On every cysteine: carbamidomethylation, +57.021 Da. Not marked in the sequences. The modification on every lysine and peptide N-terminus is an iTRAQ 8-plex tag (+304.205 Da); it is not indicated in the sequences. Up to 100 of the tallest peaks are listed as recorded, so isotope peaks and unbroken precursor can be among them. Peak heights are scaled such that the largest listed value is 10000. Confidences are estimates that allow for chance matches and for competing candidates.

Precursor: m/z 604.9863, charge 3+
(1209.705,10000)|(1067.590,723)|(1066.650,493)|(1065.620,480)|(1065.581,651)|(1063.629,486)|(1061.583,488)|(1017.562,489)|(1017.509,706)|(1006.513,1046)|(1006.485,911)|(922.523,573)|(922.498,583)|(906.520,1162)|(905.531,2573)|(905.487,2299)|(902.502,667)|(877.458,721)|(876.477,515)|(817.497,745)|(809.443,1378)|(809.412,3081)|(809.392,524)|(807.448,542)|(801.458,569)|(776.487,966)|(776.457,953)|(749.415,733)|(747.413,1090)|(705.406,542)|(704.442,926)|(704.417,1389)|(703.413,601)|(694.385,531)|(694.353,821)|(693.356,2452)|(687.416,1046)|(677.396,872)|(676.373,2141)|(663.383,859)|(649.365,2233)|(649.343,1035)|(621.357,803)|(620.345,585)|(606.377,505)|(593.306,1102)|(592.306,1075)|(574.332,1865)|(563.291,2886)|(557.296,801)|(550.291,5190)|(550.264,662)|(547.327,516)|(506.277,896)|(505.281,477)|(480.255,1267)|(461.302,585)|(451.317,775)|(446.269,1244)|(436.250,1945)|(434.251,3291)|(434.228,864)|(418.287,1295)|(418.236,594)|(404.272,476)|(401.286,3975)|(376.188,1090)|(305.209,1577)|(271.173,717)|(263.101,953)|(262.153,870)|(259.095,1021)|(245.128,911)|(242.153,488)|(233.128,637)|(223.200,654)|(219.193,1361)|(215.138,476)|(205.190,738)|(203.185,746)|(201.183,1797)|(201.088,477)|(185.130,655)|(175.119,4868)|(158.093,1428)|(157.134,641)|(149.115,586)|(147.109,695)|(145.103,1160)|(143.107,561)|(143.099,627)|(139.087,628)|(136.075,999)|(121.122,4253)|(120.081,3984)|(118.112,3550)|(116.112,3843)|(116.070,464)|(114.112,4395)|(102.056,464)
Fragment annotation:
175.119 → y1
262.153 → y2
446.269 → y4
574.332 → y5
687.416 → y6
801.458 → y7
902.502 → y8
436.250 → b1
550.291 → b2
649.365 → b3
158.093 → y1-NH3
245.128 → y2-NH3
557.296 → y5-NH3
114.112 → reporter
116.112 → reporter
118.112 → reporter
121.122 → reporter
Rank 1: MNVFDTNLQALSR
Confidence: 99%
Calculated monoisotopic mass: 1811.9507 Da
Error: -7.5 ppm
Explained intensity: 30%
Bond coverage: 10 of 12
Organism: Felis catus
Precursor neutral mass: 1811.937 Da

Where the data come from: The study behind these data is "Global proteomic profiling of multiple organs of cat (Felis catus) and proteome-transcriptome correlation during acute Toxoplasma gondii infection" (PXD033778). The origin of the sample is Felis catus. Experimental condition: time: 7 days post-infection. The digestion used trypsin. MS/MS acquired on TripleTOF 5600.